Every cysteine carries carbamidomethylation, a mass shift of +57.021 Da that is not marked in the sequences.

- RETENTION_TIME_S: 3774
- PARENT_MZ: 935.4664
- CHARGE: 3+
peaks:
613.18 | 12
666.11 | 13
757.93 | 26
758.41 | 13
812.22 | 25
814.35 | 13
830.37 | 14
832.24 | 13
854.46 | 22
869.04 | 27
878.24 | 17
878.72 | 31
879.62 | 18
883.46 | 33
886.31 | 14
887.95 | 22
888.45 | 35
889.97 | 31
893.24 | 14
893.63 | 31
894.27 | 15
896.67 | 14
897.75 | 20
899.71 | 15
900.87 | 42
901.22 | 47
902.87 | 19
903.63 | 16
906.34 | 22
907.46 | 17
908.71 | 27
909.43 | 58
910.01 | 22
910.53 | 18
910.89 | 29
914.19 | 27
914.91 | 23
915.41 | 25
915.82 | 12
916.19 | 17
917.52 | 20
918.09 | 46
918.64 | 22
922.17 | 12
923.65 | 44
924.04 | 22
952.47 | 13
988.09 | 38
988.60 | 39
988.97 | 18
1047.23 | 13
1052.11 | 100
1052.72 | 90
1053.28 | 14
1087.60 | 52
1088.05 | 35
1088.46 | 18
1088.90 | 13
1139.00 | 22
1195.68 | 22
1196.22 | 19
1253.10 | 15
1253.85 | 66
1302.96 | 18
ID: EAVDDTAGAAEFIAANNIRDTAAIASAR (highly likely)
PTMs: none | Intensity explained: 24% | Bonds covered: 10 of 27 | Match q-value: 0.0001 | Observed mass: 2803.377 Da | Order not shown by the fragments: E1-A2, D5-T6, G8-A9, A14-R28
Fragment annotation: 757.93 = y15^2, 814.35 = y16^2, 888.45 = y17^2, 952.47 = y18^2, 988.09 = y19^2, 1052.11 = y21^2, 1087.60 = y22^2, 1195.68 = y24^2, 1253.10 = y25^2, 1302.96 = y26^2, 830.37 = b9, 901.22 = b10, 613.18 = b6-18

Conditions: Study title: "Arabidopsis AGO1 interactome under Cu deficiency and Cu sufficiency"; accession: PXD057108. Material from Arabidopsis thaliana was analysed. Experimental condition: strain: Col-0; material: seedlings; time: 12 days growth; extract: Strep-Tactin affinity purification of TST-AGO1 complexes. Digestion enzyme: trypsin. For these measurements the instrument was Orbitrap Fusion and fragmentation was done by CID. Fragment tolerance: 0.5 m/z.